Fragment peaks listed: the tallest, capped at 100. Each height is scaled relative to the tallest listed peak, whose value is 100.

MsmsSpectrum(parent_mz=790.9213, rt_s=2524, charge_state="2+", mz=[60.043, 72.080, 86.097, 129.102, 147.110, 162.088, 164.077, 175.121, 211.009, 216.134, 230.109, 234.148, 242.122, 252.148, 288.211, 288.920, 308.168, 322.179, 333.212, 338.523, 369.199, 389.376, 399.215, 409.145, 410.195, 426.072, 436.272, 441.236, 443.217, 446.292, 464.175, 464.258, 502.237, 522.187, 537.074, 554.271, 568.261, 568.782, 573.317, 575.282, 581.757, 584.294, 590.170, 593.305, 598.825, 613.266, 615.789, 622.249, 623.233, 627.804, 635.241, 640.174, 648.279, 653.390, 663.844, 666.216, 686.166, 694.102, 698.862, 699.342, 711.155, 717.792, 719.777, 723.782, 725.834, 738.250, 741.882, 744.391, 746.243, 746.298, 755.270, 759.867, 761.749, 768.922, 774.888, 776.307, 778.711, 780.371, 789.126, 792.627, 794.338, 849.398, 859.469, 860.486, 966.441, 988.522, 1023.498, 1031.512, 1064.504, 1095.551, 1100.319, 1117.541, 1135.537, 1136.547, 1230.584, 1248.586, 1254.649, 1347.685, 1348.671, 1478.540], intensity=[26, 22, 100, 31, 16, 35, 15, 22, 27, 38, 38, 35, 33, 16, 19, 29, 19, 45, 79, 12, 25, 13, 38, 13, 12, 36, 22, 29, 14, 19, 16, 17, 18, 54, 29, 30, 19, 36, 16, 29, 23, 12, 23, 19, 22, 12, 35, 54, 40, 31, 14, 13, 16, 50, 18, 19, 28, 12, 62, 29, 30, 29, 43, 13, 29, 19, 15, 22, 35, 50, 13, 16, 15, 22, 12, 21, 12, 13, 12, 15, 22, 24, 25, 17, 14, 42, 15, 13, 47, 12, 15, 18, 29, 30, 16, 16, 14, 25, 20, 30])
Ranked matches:
* AIAAHEEGADVAIVSK - almost certain, 99%
PTMs: none
Calculated monoisotopic mass: 1579.8206 Da
Share of listed intensity explained: 26%
Bonds covered: 8 of 15
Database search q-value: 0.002
From protein: succinate dehydrogenase (sdhA, I3R8D5)
Taxon: Haloferax mediterranei
Observed mass: 1579.828 Da
Termini: one end was not made by the enzyme
Residues whose order the peaks leave open: A1-I2, E7-V11, S15-K16
Fragment annotation: 234.148 (y2), 333.212 (y3), 446.292 (y4), 988.522 (y10), 1254.649 (y12), 698.862 (y14^2), 464.258 (b5), 593.305 (b6), 1064.504 (b11), 1135.537 (b12), 568.261 (b12^2), 1347.685 (b14), 129.102 (y1-H2O), 216.134 (y2-H2O), 575.282 (b6-H2O), 1117.541 (b12-H2O), 72.080 (imm. V), 86.097 (imm. L/I), 1136.547 (b12 13C)

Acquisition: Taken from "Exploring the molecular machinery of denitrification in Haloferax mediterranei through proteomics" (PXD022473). The sample was sourced from Haloferax mediterranei ATCC 33500. Conditions of this sample: strain: R-4 (ATCC 33500); material: membrane fraction (detergent micelles); genotype: wild type; treatment: anaerobic with 50 mM nitrate (denitrifying); time: 6 days anaerobic incubation; medium: 20% salt water with 0.5% yeast extract; extract: Triton X-100 solubilised membrane proteins; method: reversed-phase peptide LC, positive ESI QTOF, Auto MS/MS. The protease used was trypsin. Fragmentation was done with CID.